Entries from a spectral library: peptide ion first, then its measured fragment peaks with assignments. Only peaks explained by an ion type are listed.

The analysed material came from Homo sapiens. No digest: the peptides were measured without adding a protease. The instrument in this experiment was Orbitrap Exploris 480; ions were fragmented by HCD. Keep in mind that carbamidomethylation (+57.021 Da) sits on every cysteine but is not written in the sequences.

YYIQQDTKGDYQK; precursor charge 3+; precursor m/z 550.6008
1) peak 129.102 / 430 [y1-H2O+]
2) peak 130.087 / 47 [y1-NH3+]
3) peak 136.076 / 999 [immonium Y]
4) peak 147.113 / 70 [y1+]
5) peak 186.125 / 22 [internal-KG]
6) peak 242.150 / 63 [internal-IQ]
7) peak 249.160 / 78 [internal-YI-CO]
8) peak 257.123 / 16 [internal-QQ]
9) peak 258.144 / 25 [y2-NH3+]
10) peak 275.171 / 15 [y2+]
11) peak 277.155 / 19 [internal-YI]
12) peak 292.131 / 14 [internal-YQ]
13) peak 299.139 / 308 [a2+]
14) peak 327.133 / 68 [b2+]
15) peak 420.217 / 24 [y7++]
16) peak 438.235 / 44 [y3+]
17) peak 596.784 / 83 [y10-H2O++]
18) peak 597.278 / 142 [y10-NH3++]
19) peak 605.789 / 43 [y10++]
20) peak 610.284 / 80 [y5+]
21) peak 662.332 / 73 [y11++]
22) peak 738.385 / 28 [y6+]
23) peak 743.863 / 28 [y12++]
24) peak 839.428 / 45 [y7+]
25) peak 954.452 / 64 [y8+]
26) peak 1064.493 / 19 [y9-H2O+]
27) peak 1065.485 / 62 [y9-NH3+]
28) peak 1082.512 / 70 [y9+]
29) peak 1193.547 / 33 [y10-NH3+]
30) peak 1210.578 / 22 [y10+]
Confidence: 0.99